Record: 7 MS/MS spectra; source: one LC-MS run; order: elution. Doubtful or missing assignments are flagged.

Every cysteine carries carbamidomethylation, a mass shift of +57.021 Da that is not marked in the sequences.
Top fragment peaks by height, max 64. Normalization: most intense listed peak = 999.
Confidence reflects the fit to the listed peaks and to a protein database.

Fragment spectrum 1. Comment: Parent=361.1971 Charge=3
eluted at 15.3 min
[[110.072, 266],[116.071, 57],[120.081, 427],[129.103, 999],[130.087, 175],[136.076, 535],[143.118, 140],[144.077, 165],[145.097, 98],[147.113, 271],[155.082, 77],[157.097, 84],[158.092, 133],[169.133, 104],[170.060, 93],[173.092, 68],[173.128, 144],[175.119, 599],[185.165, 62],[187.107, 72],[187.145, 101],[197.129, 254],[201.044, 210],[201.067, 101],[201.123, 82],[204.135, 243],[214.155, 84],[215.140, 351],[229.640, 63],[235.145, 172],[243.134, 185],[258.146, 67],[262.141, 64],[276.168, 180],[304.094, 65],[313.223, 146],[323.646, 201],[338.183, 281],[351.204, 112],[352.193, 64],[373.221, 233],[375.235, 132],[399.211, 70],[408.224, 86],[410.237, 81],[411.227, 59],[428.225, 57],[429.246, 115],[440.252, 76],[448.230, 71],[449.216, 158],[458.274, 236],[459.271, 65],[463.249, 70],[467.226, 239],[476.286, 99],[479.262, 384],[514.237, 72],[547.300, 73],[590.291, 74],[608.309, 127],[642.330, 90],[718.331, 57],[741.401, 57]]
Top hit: no peptide assigned
Observed mass: 1080.569 Da

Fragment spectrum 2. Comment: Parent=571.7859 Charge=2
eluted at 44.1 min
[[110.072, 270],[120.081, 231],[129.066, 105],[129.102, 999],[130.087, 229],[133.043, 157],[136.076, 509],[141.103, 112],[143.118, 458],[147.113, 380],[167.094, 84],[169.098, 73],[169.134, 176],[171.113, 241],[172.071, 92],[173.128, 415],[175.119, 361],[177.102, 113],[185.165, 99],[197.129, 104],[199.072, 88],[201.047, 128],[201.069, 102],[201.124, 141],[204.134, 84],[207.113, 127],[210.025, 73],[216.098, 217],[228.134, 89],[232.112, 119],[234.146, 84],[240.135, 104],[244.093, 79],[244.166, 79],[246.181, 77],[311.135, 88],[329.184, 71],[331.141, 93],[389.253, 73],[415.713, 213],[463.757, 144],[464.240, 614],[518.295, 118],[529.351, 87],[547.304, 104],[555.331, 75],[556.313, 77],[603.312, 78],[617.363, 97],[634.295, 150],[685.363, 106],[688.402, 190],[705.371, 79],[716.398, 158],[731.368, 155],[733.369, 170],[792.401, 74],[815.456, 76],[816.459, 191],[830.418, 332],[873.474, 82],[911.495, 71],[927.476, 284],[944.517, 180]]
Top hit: TNPPADMLQR (leaning)
Observed mass: 1141.557 Da
Fragment ions: y8^2 (464.240), y1 (175.119), y7 (830.418), y8 (927.476), b2 (216.098), y7^2 (415.713), y6 (733.369), y4 (547.304), b2-17 (199.072)

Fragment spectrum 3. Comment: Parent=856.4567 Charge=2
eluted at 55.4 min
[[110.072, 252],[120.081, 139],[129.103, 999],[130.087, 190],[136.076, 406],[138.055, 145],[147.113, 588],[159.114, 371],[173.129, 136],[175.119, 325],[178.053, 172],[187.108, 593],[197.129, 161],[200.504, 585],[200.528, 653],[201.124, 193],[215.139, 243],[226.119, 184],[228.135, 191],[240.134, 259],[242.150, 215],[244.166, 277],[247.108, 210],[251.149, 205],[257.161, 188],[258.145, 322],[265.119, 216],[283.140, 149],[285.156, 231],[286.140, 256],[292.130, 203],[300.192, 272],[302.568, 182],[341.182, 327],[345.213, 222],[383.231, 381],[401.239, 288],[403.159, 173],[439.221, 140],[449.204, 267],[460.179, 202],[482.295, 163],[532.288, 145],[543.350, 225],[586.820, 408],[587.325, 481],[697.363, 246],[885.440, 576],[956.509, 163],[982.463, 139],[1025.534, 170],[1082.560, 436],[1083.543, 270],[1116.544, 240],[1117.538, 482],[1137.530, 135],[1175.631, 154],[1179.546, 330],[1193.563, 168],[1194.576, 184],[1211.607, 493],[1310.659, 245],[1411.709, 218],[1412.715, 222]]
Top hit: unidentified
Observed mass: 1710.899 Da

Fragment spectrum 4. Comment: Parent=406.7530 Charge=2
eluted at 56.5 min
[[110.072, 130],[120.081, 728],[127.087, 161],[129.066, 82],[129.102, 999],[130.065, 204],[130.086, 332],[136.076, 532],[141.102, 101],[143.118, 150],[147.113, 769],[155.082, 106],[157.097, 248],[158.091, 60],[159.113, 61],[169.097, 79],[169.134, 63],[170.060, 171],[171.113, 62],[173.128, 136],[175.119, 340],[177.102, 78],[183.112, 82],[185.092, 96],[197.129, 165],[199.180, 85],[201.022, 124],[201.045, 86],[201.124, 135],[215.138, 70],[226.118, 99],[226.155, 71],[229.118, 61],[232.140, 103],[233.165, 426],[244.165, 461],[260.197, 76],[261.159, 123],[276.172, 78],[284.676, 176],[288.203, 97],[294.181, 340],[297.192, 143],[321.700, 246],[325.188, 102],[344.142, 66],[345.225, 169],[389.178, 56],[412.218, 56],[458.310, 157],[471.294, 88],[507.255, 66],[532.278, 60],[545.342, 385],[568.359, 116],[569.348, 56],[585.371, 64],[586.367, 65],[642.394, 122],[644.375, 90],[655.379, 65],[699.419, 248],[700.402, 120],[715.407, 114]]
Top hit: LGPSLLGR (confident)
Calculated mass: 811.4916 Da | Bond coverage: 7 of 7 | Species: Tenebrio molitor | Observed mass: 811.491 Da
Fragment ions: y5 (545.342), y1 (175.119), y7 (699.419), y6^2 (321.700), y3 (345.225), y4 (458.310), a2 (143.118), y6 (642.394), y2 (232.140), b2 (171.113), y1-17 (158.091)

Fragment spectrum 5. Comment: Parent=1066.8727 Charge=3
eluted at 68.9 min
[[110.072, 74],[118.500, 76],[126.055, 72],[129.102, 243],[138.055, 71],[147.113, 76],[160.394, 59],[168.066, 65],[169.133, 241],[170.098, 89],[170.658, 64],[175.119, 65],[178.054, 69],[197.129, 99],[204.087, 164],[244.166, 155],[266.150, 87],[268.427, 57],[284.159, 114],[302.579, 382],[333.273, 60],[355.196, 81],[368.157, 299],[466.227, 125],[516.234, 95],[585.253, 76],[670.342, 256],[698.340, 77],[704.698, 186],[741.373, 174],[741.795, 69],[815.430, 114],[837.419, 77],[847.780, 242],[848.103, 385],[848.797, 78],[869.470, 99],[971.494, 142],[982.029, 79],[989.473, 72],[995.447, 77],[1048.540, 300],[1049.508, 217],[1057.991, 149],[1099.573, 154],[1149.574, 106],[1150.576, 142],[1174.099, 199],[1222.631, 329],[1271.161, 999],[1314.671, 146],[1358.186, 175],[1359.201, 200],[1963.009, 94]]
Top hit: ESAPVSSPPPESAPSPVKEEEVVKAPAEEPK (fairly confident)
Calculated mass: 3197.5980 Da | Bond coverage: 11 of 30 | Species: Tenebrio molitor | Observed mass: 3197.596 Da
Fragment ions: y24^2 (1271.161), y23^2 (1222.631), y6 (670.342), y1-18 (129.102), y22^2 (1174.099), y26^2 (1358.186), y7 (741.373), y2 (244.166), b21-17^2 (1057.991), y25^2 (1314.671), b5-18 (466.227), internal PVS (284.159), y8 (869.470), y18 (1963.009), internal PVS-18 (266.150), y3-18 (355.196), y18^2 (982.029), y1 (147.113)

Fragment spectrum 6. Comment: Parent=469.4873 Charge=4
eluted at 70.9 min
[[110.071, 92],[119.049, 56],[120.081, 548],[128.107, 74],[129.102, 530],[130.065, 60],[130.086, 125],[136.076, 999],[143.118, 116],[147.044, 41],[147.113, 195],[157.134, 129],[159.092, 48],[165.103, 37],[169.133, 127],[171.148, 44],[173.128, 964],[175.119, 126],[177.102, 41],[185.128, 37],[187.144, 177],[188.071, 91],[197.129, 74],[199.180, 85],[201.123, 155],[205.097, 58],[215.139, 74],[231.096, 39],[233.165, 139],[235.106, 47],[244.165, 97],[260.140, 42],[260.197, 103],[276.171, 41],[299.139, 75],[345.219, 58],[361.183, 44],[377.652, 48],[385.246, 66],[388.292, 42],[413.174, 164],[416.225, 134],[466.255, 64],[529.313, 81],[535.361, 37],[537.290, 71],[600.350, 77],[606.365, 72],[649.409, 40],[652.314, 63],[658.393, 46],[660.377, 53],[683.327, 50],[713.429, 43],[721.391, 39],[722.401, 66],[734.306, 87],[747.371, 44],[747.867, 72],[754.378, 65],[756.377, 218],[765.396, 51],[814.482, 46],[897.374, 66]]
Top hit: SIYGERFEDENFKLK (confident)
Calculated mass: 1873.9210 Da | Bond coverage: 7 of 14 | Species: Tenebrio molitor | Observed mass: 1873.920 Da
Fragment ions: imm. Y (136.076), a2 (173.128), imm. F (120.081), y1-18 (129.102), y12^2 (756.377), y1 (147.113), b2 (201.123), y1-17 (130.086), y2 (260.197), y12-17^2 (747.867), y12-18^2 (747.371), y3 (388.292), internal FK (276.171), y5 (649.409), y4 (535.361)

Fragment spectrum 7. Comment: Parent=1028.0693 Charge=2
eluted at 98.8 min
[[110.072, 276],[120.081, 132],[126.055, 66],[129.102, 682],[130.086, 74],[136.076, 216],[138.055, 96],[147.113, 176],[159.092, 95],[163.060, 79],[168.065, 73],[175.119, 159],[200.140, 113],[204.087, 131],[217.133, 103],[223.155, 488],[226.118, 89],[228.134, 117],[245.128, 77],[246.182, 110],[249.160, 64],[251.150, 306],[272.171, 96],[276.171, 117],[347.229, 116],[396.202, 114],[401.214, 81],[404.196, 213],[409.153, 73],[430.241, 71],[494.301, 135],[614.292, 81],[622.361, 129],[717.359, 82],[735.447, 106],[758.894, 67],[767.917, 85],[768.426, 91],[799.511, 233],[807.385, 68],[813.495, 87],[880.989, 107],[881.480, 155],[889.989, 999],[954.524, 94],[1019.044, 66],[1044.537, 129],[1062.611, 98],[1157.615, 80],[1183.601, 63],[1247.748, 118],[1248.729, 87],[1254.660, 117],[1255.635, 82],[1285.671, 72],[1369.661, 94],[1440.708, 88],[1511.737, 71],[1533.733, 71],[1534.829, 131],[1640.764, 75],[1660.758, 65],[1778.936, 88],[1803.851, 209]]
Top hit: no confident match
Observed mass: 2054.124 Da

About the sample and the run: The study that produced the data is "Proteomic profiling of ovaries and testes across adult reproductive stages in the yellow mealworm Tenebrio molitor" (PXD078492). Species sampled: Tenebrio molitor. The study profiles the proteomes of adult yellow mealworm gonads to follow reproductive ageing. Ovaries and testes were taken from one eclosion cohort at 1, 20 and 50 days after eclosion: newly emerged adults, peak oviposition and post-peak. Conditions of this sample: material: ovary; time: 1 days post-eclosion. Peptides were generated by digestion with trypsin. Instrument used: Q Exactive HF. Fragmentation used: HCD.